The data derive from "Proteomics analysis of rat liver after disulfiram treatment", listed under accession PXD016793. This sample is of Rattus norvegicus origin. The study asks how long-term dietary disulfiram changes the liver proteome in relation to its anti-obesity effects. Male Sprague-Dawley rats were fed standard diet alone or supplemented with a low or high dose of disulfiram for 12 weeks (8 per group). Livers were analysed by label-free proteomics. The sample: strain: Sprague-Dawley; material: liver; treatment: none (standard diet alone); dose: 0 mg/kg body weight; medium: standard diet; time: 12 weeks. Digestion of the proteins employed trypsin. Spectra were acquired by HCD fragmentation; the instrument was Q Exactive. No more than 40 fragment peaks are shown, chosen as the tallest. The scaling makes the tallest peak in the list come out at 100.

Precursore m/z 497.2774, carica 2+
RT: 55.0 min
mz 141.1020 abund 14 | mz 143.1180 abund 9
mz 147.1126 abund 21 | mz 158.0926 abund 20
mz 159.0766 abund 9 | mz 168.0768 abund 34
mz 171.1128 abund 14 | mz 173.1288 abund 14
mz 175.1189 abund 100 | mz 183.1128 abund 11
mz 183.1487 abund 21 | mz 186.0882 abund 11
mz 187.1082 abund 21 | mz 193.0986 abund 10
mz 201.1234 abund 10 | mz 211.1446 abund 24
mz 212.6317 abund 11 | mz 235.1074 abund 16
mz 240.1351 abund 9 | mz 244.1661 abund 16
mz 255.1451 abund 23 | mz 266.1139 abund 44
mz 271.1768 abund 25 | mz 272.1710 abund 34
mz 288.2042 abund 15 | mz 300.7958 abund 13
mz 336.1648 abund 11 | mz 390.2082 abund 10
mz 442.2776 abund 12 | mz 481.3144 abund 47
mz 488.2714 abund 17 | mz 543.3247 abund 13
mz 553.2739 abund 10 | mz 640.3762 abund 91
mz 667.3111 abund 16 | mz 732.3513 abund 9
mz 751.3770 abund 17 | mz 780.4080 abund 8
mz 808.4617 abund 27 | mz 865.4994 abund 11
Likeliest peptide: QGPAPTGLPR
Confidence: near certain, 99%
Other candidates: none close
Modifications: none; Formula: C43H72N14O13; Calculated mass: 992.5403 Da; Precursor mass error: -0.1 ppm; Intensity explained: 62%; Backbone bonds with an ion: 7 of 9; Source protein: Serine/threonine-protein kinase MRCK beta (Cdc42bpb, Q7TT49); Stretches of unproven order: P3-A4, G7-L8
Peak identities: 143.1180: GL-CO internal; 158.0926: a2+; 159.0766: TG internal; 168.0768: b2-H2O+; 171.1128: GL internal; 175.1189: y1+; 183.1487: LP-CO internal; 186.0882: b2+; 211.1446: LP internal; 255.1451: a3+; 266.1139: b3-NH3+; 272.1710: y2+; 336.1648: b4-H2O+; 442.2776: y4+; 488.2714: precursor-H2O++; 543.3247: y5+; 640.3762: y6+; 808.4617: y8+; 865.4994: y9+